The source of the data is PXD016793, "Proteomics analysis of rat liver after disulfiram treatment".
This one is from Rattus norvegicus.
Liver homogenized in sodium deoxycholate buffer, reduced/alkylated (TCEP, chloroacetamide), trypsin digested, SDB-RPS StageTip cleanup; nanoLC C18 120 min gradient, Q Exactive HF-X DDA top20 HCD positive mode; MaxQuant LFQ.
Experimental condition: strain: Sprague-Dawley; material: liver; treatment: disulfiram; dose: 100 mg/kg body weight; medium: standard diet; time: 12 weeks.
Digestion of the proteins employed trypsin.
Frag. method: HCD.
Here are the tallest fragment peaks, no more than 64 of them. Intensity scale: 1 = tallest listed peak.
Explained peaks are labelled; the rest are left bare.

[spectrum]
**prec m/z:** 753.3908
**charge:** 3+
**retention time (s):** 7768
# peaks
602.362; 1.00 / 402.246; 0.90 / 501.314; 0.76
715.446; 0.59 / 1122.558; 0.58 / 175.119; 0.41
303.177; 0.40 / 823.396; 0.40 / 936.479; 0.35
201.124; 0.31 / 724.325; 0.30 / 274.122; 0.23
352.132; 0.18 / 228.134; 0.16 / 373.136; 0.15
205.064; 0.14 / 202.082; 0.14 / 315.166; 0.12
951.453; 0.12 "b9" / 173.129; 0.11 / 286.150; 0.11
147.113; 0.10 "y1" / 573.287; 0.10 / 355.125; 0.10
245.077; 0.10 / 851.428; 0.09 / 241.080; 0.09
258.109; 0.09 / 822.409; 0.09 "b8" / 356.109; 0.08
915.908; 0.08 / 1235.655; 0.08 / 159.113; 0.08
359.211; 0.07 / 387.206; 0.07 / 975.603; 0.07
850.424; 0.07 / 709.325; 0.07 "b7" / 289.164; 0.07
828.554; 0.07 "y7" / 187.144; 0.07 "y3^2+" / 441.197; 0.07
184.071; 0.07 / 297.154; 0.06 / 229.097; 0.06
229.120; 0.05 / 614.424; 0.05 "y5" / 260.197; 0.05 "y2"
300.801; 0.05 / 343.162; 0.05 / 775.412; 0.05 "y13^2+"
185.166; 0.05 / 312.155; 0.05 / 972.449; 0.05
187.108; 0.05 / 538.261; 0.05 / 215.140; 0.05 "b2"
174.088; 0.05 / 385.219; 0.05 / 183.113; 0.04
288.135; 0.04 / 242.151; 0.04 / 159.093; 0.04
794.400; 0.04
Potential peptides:
- TLHQGDGLEC[Carbamidomethyl]TAM[Oxidation]TIQILLK: very likely
Mods: carbamidomethylation on C10 and oxidation on M13; Matched intensity: 7%; Backbone bonds with an ion: 9 of 19